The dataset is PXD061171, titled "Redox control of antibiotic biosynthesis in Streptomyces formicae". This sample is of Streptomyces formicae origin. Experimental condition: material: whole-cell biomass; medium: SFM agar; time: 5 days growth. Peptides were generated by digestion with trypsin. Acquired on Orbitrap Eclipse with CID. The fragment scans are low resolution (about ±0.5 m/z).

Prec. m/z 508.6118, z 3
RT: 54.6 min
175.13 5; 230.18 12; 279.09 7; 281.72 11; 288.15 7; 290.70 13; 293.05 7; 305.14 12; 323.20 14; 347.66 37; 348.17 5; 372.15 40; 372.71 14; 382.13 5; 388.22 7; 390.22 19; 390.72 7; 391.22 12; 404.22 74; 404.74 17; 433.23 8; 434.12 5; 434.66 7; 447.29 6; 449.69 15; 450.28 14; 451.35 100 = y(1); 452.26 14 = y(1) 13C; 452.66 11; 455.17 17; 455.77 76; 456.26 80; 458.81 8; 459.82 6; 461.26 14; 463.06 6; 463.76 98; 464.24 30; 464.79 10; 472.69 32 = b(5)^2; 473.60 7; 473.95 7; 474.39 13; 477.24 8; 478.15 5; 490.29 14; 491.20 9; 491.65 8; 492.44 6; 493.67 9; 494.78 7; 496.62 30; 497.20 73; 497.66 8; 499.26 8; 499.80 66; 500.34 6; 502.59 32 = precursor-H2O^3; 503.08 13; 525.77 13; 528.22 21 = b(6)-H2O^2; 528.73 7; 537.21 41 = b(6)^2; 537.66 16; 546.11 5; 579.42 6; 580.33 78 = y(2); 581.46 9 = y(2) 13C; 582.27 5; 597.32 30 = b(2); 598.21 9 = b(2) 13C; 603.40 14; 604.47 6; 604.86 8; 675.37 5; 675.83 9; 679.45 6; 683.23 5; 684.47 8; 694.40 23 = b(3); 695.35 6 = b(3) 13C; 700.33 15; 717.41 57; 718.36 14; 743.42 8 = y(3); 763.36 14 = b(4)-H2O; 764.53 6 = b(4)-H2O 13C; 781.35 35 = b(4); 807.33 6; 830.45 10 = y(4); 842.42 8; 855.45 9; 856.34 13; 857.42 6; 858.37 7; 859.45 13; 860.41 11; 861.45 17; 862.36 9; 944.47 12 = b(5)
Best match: [+304.2071]-EYPSYEK[+304.2071]
Est. probability: 0.99
Next best: none found
Mods: a TMTpro tag on the N-terminus and a TMTpro tag on K7
Molecular formula: C58[13C]14H108N10[15N]4O21
Precursor mass error: -1.9 ppm
Bond coverage: 5 of 6
Source protein: ABC transporter (Iron.B12.siderophore.hemin), periplasmic substrate-binding component (KY5_3052c, A0A291Q8E2)
Location: 108-114
Order not shown by the fragments: E1-Y2